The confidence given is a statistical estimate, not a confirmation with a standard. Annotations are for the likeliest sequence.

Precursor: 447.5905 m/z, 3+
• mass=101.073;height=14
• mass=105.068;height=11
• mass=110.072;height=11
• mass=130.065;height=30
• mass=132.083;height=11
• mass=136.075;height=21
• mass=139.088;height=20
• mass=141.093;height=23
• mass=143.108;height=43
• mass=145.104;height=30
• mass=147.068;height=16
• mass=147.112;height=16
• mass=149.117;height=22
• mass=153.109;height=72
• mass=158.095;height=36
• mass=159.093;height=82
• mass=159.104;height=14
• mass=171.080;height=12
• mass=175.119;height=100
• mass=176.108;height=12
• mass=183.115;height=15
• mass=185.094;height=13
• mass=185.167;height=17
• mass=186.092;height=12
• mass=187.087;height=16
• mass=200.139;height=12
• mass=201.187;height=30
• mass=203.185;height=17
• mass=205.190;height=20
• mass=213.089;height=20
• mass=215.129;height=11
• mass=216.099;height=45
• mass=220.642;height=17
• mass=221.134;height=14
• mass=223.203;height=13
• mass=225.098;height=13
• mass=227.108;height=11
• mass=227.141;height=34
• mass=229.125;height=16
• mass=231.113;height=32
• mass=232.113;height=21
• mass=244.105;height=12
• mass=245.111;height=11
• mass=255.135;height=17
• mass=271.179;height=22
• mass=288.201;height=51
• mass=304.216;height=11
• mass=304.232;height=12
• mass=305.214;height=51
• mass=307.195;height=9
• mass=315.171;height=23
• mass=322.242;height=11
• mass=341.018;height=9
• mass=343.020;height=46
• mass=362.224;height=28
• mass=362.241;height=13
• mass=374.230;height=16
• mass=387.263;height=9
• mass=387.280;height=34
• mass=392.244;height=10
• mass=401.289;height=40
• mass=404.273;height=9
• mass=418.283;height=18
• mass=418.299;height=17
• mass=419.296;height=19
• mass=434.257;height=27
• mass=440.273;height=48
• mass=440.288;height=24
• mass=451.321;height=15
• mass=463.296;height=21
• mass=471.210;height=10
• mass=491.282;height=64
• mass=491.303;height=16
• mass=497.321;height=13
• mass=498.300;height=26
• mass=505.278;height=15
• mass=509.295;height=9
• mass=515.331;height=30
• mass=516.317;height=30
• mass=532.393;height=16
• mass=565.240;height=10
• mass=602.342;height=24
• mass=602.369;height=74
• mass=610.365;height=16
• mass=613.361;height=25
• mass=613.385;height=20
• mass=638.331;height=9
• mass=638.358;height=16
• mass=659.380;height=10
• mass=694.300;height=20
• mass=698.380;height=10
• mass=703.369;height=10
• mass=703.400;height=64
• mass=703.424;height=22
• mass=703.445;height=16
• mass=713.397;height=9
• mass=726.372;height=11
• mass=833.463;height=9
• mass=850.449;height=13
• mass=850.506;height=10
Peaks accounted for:
175.12: y1
159.09: W immonium
602.37: y5
491.28: b1
703.40: y6
288.20: y2
305.21: cleaved tag
158.10: y1-NH3
515.33: y4
498.30: y4-NH3
271.18: y2-NH3
463.30: a1
638.36: b2
610.37: a2
497.32: y4-H2O
833.46: y7-NH3
Match: (+304.21)-WFTSQVIR (99%)
Modified residues: an iTRAQ 8-plex tag on the N-terminus; Formula: C56[13C]7H97N16[15N]O15; Error: -4.4 ppm; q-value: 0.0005; Taxon: Felis catus; Neutral mass: 1339.750 Da; Order taken from the database: Q5-V6

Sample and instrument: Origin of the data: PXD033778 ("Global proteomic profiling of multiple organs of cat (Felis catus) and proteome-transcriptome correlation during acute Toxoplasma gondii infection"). The material is from Felis catus. The sample: time: 7 days post-infection. The peptides result from digestion with trypsin. The experiment used TripleTOF 5600 as its mass spectrometer.